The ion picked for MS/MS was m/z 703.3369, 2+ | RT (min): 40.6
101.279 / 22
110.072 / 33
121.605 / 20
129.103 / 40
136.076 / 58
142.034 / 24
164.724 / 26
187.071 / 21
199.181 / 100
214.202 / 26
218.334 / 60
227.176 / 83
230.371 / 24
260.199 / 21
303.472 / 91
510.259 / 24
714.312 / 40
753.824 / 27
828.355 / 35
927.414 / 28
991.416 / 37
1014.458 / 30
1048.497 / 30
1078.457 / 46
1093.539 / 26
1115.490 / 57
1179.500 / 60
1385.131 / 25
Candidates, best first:
#1 LLTSYNGM[+15.9949]EFSK, 0.99
Elemental formula: C62H96N14O21S
Error: -0.2 ppm
Bonds covered: 6 of 11
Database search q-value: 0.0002
Source protein: mitogen-activated protein kinase kinase (Mkk4, Q7KPX5)
Residues the ladder does not order: G7-M8, E9-K12
What each peak is: 129.10 y1-H2O | 136.08 imm Y | 199.18 a2 | 227.18 b2 | 510.26 y4 | 714.31 y6 | 828.36 y7 | 991.42 y8 | 1014.46 y9-CH4SO | 1078.46 y9 | 1179.50 y10

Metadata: Taxon: Drosophila melanogaster. Sample conditions: material: cultured cells; medium: Schneider's Drosophila medium; time: 48 h. The peptides come from proteins digested with trypsin. Spectra were acquired by HCD fragmentation; the instrument was Q Exactive HF.